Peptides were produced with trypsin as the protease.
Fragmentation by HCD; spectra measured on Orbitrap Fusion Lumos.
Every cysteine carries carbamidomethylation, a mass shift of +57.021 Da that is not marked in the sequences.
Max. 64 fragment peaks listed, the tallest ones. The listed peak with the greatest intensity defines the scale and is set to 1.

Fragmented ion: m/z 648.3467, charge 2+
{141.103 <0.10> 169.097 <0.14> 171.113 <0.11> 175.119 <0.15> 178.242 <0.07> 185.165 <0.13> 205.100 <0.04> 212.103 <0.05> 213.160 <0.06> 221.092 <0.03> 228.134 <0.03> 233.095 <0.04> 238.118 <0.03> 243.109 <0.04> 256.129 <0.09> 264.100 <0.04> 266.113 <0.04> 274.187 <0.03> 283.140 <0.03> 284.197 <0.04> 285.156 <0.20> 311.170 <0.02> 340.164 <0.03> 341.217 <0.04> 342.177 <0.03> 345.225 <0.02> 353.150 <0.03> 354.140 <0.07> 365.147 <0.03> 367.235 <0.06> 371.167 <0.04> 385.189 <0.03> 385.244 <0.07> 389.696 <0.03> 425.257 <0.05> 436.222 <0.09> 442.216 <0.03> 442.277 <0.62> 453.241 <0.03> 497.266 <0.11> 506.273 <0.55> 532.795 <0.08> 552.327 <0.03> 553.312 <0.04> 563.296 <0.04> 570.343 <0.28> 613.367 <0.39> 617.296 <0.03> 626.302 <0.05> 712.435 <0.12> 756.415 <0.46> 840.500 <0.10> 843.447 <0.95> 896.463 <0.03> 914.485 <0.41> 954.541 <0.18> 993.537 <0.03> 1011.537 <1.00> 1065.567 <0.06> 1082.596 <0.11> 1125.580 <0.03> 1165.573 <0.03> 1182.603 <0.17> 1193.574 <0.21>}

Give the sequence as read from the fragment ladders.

Precursor (2+) at m/z 648.3467: neutral mass 1294.679 Da.

y ladder as read from the C-terminus, with water plus a proton (19.018) as the base:
y1 175.119: +156.101 = R
y2 274.187: +99.068 = V
y3 345.225: +71.038 = A
y4 442.277: +97.052 = P
y6 756.415: +314.138 = a gap that fits Q + W (order open)
y7 843.447: +87.032 = S
y8 914.485: +71.038 = A
y9 1011.537: +97.052 = P
y10 1125.580: +114.043 = N
y11 1182.603: +57.023 = G
Between the last y ion and the whole peptide (MH+): 113.08 = L/I

Starting from a proton (1.007), the b series reads from the N-terminus:
b2 171.113: +170.106 = a gap that fits A + V, or G + L/I (order open)
b3 285.156: +114.043 = N

What the steps support is LGNPAS[gap 314.138]PAVR; they leave the rest open. L = Leu or Ile.

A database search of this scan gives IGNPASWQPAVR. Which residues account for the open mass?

WQ weighs 314.138, for the gap of 314.138.
The peptide's calculated mass is 1294.678 Da.

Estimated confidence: 0.99
Annotated peaks: {"y1": 175.119, "y2": 274.187, "y3": 345.225, "y4": 442.277, "y6": 756.415, "y7": 843.447, "y8": 914.485, "y9": 1011.537, "y9(2+)": 506.273, "y10": 1125.580, "y10(2+)": 563.296, "y11": 1182.603, "b2": 171.113, "b3": 285.156, "y5-NH3": 553.312, "y9-H2O(2+)": 497.266, "y11-NH3": 1165.573, "b5-NH3": 436.222, "internal PA-CO": 141.103, "internal PA": 169.097, "internal NP": 212.103, "internal PAS-H2O": 238.118, "internal PAS": 256.129, "internal NPA": 283.140, "internal GNPA": 340.164}
Another precursor seems to contribute: IVQNQVPEVLR [z=2] - b2 213.160, b3 341.217, y5 613.367, y6 712.435, y7 840.500, y8 954.541, y9 1082.596